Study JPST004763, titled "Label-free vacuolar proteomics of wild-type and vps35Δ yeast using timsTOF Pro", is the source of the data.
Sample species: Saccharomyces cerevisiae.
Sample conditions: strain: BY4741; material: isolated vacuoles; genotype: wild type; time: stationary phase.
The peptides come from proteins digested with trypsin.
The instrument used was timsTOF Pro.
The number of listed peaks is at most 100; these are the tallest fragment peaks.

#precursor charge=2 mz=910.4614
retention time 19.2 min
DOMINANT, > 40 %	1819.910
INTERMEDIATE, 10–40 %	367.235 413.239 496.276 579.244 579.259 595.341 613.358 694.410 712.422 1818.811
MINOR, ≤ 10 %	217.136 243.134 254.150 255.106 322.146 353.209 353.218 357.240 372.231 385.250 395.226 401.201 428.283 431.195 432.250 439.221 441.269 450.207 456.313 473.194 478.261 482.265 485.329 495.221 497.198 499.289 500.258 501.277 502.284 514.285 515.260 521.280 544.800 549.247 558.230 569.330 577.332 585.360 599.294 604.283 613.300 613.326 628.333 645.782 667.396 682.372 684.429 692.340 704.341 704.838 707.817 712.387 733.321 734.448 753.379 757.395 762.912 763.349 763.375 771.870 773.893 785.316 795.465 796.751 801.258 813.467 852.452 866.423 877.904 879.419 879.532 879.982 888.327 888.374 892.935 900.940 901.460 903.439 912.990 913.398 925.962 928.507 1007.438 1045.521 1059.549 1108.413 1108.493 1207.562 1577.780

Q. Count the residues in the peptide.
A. Peptide length = 16 residues.

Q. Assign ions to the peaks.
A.
- b2, 243.134
- b4-18, 395.226
- b4, 413.239
- y3, 450.207
- y8-18^2, 495.221
- b5-18, 496.276
- b5, 514.285
- y4, 579.259
- a6, 585.360
- b6-18, 595.341
- y10^2, 604.283
- b6, 613.358
- a7, 684.429
- y5, 692.340
- b7-18, 694.410
- y12^2, 704.341
- y12^2+i, 704.838
- b7, 712.422
- y6, 763.375
- b8-18, 795.465
- b8, 813.467
- prec-18^2, 901.460
- b9, 928.507
- y8, 1007.438
- y9, 1108.493
- y10, 1207.562
- y14, 1577.780
- prec, 1819.910

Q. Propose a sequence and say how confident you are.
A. ELGLTVVTDEAIEQM(+15.99)R
Certainty: almost certain, 99%

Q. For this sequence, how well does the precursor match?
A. Since the calculated m/z is 910.4589, the error works out to +2.7 ppm.

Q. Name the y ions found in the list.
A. y3, y4, y5, y6, y8, y9, y10, y12 and y14.

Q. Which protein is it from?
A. Adenylosuccinate lyase (ADE13, Q05911), residues 46 to 61.

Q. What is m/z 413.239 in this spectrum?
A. The m/z 413.239 peak is b4, meaning the first 4 residues (ELGL), charge 1+.